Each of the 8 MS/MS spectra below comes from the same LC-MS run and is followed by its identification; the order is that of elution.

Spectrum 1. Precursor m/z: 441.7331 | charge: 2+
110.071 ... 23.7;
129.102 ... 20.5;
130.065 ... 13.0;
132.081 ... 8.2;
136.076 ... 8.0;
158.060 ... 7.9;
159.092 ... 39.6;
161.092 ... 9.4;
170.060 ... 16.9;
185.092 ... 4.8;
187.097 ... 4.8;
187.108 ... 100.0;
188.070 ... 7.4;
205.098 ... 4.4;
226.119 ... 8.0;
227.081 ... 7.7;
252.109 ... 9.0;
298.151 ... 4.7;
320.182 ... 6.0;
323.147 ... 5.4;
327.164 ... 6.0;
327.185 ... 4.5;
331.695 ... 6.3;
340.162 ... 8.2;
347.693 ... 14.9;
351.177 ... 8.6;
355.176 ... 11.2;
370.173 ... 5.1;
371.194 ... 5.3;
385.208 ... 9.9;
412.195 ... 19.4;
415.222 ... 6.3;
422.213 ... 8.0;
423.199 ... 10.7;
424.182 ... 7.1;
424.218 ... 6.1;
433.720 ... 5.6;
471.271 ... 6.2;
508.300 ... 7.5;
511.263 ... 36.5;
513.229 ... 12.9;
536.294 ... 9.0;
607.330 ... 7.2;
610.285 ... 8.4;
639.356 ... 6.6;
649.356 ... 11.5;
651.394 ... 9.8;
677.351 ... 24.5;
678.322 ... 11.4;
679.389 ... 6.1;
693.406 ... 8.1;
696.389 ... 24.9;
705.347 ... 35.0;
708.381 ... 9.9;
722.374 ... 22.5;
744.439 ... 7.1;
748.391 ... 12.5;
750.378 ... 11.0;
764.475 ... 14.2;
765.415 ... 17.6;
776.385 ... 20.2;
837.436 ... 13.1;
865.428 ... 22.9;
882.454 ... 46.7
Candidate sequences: {"WGKVGGHAA": "99%"}
Protein's organism: Bos taurus
Assignments: prec 882.454; imm. W 159.092; y6 511.263; b7-17 705.347; imm. H 110.071; b7 722.374; b8-17 776.385; y5 412.195; y4 355.176; y2 161.092; int GGH 252.109; int VGGH 351.177; y7 639.356; b4 471.271; y7^2 320.182; int GGHA 323.147; y3 298.151

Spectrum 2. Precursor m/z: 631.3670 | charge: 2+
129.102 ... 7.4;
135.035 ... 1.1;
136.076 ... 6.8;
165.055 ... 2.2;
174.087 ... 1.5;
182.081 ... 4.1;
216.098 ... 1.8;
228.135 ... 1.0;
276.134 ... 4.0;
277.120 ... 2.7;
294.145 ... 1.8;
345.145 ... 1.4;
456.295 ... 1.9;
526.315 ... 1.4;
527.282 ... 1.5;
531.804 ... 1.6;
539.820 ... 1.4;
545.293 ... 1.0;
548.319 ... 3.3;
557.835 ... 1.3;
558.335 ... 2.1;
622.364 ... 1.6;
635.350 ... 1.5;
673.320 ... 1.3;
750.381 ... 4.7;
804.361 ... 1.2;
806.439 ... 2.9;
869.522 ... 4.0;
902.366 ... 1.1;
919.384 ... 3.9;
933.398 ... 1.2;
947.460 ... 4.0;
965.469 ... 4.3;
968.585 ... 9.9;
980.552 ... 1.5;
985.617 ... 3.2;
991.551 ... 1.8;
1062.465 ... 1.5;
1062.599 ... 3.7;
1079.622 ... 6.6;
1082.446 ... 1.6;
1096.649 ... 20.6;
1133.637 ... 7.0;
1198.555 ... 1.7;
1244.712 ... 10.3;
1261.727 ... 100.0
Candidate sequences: {"KAAGKGKLDVQF": "99%"}
Protein's organism: Homo sapiens
Assignments: prec 1261.727; b11 1096.649; b10 968.585; y11 1133.637; b11-17 1079.622; b9 869.522; y2-18 276.134; y10 1062.599; y7 806.439; y2-17 277.120; b5 456.295; y2 294.145; y9 991.551; prec-18^2 622.364; y10^2 531.804; b11-18^2 539.820
Probable co-eluting peptide: NSEEMKEAYY, 2+, precursor 632.26. Ions: y1 182.081; y2 345.145; y5 673.320; y6 804.361; b8 919.384; y7 933.398; b9 1082.446

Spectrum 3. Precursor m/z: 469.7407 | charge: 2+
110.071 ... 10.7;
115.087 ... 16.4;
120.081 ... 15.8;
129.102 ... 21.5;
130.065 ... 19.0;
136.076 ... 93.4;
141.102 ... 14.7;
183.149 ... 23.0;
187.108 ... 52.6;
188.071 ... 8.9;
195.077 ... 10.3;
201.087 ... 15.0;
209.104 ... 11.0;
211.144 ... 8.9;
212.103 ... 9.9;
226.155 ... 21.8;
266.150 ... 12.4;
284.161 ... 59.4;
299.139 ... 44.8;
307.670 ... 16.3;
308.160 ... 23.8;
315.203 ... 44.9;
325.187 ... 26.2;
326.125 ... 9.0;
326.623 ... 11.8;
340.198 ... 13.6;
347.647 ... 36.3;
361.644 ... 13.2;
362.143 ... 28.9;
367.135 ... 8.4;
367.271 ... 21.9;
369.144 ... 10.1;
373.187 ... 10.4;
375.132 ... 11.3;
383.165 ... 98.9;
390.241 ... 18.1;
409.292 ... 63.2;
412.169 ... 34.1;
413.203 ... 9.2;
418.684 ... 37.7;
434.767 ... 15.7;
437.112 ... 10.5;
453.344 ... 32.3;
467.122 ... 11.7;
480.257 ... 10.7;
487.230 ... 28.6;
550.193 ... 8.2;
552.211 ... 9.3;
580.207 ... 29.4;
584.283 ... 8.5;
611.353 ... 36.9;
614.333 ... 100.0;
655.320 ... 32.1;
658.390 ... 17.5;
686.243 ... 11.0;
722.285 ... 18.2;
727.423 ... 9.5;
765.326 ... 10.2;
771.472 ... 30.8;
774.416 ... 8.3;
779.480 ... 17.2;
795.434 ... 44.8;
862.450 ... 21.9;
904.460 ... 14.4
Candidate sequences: {"NPFQPAPPA": "90%"}
Protein's organism: Homo sapiens
Assignments: y3 284.161; y2 187.108; b6 655.320; b4 487.230; imm. F 120.081; y3-18 266.150; b2-17 195.077; b2 212.103; b5 584.283
Probable co-eluting peptide: NPIPAMPKA, 2+, precursor 469.76. Ions: y3 315.203; b3 325.187; y6 614.333; y7 727.423

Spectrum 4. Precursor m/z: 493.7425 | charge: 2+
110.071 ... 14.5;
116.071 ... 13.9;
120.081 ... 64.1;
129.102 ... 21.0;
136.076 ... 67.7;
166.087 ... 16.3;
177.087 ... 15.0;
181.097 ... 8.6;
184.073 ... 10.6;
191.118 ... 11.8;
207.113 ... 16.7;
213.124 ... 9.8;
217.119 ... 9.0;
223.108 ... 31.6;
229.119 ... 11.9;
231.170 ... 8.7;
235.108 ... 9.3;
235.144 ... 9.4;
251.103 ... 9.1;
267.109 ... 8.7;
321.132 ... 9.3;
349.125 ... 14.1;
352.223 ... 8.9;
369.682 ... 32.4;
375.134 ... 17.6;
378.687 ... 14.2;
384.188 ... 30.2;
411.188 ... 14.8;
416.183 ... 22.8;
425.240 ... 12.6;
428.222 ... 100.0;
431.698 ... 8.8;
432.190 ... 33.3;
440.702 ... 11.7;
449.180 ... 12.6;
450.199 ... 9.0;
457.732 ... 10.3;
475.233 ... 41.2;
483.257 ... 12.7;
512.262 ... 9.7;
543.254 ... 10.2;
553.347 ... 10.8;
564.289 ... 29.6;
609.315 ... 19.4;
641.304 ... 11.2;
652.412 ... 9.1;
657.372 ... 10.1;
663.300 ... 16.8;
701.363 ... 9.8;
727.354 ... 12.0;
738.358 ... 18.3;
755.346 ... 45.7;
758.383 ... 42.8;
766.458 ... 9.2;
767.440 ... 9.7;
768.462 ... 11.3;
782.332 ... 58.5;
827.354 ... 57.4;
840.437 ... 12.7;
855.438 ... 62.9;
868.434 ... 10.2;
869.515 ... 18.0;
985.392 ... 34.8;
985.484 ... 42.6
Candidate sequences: {"MPGAFVHEV": "99%"}
Protein's organism: Homo sapiens
Assignments: y8^2 428.222; imm. F 120.081; y8 855.438; y7 758.383; y3 384.188; int PGAFVH 609.315; imm. H 110.071; y4 483.257; y2-18 229.119; y6 701.363

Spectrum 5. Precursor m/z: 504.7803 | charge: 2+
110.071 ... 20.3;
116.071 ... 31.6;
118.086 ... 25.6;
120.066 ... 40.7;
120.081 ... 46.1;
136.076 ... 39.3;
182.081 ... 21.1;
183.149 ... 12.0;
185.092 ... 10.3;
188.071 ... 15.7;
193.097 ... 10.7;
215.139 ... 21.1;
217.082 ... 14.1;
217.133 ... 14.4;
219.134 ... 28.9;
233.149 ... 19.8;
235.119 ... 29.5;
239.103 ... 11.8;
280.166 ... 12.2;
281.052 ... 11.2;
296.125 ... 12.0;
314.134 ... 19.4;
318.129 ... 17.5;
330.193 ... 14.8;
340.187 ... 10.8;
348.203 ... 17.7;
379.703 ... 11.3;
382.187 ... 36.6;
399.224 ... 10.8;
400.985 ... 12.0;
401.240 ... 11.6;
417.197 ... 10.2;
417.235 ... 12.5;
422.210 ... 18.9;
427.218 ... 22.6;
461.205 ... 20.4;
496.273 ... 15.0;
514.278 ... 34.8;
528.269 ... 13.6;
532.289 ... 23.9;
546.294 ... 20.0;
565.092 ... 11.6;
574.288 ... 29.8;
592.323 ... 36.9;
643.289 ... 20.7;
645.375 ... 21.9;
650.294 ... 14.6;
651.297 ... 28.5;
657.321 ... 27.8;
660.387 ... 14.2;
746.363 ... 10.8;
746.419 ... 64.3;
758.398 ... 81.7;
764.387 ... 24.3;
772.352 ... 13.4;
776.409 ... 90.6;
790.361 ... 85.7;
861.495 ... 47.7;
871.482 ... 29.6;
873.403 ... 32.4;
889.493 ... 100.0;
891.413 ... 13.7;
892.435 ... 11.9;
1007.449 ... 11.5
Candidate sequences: {"FPHPLPSLT": "99%"}
Protein's organism: Homo sapiens
Assignments: b8 889.493; b7 776.409; b7-18 758.398; y7-18 746.419; a8 861.495; imm. F 120.081; y1 120.066; b5 592.323; b3 382.187; b8-18 871.482; int PH 235.119; y2-18 215.139; imm. H 110.071; y2 233.149; int HPL 348.203; a2 217.133; y4 417.235; b7-18^2 379.703; y4-18 399.224; int PS 185.092

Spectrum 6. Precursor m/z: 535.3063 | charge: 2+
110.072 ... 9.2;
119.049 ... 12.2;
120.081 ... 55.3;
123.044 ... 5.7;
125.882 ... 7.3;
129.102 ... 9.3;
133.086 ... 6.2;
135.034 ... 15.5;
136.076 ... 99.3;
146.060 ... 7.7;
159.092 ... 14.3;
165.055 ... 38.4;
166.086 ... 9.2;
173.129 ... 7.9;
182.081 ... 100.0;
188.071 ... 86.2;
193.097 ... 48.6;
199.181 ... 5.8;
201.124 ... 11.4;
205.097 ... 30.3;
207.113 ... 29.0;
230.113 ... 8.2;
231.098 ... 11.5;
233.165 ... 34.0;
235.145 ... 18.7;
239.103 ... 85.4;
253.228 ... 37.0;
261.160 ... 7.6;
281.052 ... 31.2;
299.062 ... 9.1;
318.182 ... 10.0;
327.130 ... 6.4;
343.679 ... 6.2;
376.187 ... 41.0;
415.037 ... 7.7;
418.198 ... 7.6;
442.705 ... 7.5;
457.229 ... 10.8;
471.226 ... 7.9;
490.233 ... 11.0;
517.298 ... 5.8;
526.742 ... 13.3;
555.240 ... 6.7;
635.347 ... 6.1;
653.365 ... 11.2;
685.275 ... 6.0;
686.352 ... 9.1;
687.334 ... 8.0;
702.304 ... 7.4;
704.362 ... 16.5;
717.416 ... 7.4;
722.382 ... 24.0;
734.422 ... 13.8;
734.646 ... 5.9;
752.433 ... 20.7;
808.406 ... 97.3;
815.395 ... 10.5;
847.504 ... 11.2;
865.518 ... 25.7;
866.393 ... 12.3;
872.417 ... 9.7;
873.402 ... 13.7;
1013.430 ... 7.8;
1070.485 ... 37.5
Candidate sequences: {"LSTLHTVLW": "90%"}
Protein's organism: Homo sapiens
Assignments: y1 205.097; b8 865.518; b7 752.433; imm. W 159.092; b7-18 734.422; b2 201.124; b8-18 847.504; b6 653.365; y2 318.182; imm. H 110.072; a2 173.129

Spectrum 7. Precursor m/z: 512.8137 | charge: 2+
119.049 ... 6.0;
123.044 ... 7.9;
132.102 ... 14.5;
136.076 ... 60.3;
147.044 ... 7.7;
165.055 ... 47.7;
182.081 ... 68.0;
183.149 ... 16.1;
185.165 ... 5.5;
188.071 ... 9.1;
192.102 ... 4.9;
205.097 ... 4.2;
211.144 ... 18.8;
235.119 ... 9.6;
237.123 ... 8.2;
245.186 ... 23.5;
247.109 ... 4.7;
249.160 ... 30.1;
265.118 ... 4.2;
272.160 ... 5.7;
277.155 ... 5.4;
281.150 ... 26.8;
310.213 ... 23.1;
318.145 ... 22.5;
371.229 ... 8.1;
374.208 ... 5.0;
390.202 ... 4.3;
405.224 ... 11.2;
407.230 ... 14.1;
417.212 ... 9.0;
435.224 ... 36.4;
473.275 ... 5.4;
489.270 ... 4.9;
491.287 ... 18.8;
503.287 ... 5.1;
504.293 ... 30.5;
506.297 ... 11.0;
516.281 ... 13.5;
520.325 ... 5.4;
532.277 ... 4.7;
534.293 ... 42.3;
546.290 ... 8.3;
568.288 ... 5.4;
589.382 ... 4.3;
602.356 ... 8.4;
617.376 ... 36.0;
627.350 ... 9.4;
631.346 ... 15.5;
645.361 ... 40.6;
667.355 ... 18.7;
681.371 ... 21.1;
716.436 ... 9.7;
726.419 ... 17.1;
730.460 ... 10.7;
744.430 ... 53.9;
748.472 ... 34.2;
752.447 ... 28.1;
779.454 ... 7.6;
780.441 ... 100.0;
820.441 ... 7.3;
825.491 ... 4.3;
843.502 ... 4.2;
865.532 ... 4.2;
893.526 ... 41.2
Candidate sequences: {"IYPHGLVLL": "98%"}
Protein's organism: Homo sapiens
Assignments: b7 780.441; imm. Y 136.076; b8 893.526; int PHGLVL 617.376; y7 748.472; int PHGLV 504.293; a2 249.160; a7 752.447; y2 245.186; b6 681.371; y1 132.102; int PHGL 405.224; b2 277.155; b5 568.288; b3 374.208; a8 865.532
Probable co-eluting peptide: YTAVVPLVY, 2+, precursor 512.79. Ions: y1 182.081; b2 265.118; y2 281.150; b4 435.224; y4 491.287; b5 534.293; b6 631.346; b7 744.430; b8 843.502

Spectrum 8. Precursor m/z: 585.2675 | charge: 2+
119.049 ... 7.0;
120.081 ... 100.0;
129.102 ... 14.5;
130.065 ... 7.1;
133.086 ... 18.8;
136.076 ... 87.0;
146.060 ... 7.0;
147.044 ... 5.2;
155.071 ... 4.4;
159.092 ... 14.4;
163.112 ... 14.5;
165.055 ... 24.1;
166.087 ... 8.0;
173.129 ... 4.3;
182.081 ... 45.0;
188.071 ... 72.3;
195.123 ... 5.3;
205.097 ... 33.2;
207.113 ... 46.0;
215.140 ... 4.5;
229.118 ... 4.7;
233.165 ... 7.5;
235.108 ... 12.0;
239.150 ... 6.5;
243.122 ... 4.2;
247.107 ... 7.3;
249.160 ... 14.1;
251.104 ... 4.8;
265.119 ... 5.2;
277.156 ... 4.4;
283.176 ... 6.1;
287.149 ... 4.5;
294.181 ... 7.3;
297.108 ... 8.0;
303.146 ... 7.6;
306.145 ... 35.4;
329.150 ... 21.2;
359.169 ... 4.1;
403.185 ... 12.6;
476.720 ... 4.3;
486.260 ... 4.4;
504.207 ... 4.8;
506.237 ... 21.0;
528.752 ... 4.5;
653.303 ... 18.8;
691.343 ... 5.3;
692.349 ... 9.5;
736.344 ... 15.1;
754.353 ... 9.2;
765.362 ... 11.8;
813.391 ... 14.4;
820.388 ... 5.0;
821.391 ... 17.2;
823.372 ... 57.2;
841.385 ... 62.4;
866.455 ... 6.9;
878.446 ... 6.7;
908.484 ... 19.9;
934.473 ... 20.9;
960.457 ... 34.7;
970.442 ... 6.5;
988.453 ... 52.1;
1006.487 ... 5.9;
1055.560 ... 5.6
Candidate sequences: {"RSDFFTSFY": "99%"}
Assignments: imm. F 120.081; imm. Y 136.076; b7 841.385; b7-18 823.372; b8 988.453; int SF-28 207.113; y1 182.081; a8 960.457; y2 329.150; b4 506.237; b5 653.303; b6-18 736.344; a7 813.391; int SF 235.108; b6 754.353; b8-18 970.442; b3 359.169

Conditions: The sample derives from Homo sapiens. No digest: the peptides were measured without adding a protease. For these measurements the instrument was Orbitrap Ascend.